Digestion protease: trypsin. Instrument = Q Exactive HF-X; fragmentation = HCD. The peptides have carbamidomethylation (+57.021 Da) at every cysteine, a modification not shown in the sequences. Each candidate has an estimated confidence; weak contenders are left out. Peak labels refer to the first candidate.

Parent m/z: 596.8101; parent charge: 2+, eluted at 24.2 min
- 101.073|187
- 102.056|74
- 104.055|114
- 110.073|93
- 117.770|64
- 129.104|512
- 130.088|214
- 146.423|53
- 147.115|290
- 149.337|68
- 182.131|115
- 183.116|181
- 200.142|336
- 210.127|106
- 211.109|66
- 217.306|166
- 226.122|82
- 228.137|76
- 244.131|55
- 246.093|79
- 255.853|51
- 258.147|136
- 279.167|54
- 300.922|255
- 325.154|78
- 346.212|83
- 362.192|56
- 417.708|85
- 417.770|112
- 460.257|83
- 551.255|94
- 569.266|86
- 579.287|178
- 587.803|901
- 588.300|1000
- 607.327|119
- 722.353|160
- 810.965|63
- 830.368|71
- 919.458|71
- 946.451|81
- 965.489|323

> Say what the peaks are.
101.073  a1
129.104  y1-H2O
130.088  y1-NH3
147.115  y1
200.142  a2
210.127  b2-H2O
211.109  b2-NH3
228.137  b2
244.131  int DK
258.147  y2-NH3
325.154  b3-H2O
346.212  y3
460.257  y4
569.266  b5-NH3
587.803  parent-H2O^2
588.300  parent-NH3^2
607.327  y5
722.353  y6
965.489  y8

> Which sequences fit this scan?
QVDKDFNAQK
Reliability: 99%

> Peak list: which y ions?
y1, y3, y4, y5, y6 and y8.

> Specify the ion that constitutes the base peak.
The signal at m/z 588.300 corresponds to parent-NH3^2, namely the whole peptide after loss of ammonia.